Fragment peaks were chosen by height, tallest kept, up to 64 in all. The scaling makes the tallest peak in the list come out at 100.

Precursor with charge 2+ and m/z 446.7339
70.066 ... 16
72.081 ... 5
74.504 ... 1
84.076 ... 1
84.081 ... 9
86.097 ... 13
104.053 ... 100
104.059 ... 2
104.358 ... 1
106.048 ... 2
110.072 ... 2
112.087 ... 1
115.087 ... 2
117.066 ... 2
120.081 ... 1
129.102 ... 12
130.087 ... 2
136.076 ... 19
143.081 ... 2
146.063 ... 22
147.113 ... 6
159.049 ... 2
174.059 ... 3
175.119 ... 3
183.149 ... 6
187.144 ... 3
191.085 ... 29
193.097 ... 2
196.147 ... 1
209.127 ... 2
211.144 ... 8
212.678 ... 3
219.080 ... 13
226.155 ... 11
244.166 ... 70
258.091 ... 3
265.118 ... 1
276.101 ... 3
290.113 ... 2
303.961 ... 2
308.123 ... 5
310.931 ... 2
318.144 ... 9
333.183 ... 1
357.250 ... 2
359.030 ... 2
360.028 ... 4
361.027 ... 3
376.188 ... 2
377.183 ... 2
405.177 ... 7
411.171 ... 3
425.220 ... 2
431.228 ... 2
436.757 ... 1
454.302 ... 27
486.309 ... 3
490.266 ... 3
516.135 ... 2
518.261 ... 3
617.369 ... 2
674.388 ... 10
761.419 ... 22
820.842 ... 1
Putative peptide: MSGYPLPK (secure)
Mass error: +0.9 ppm; Explained intensity: 80%; Cleavages seen: 7 of 7; Organism: Mus musculus; Precursor neutral mass: 891.453 Da
Assigned peaks: 70.066: immonium P, 84.081: immonium K-NH3, 86.097: immonium L/I, 104.053: immonium M, 129.102: y1-H2O, 130.087: y1-NH3, 136.076: immonium Y, 147.113: y1, 183.149: int(PL-CO), 191.085: a2, 211.144: int(PL), 219.080: b2, 226.155: y2-H2O, 244.166: y2, 258.091: b3-H2O, 276.101: b3, 290.113: int(SGY-H2O), 308.123: int(SGY), 318.144: int(GYP), 357.250: y3, 405.177: int(SGYP), 431.228: int(GYPL), 454.302: y4, 617.369: y5, 674.388: y6, 761.419: y7

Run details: Derived from Mus musculus. Digestion protease: trypsin. The measurements used Q Exactive HF as the mass spectrometer and HCD for fragmentation.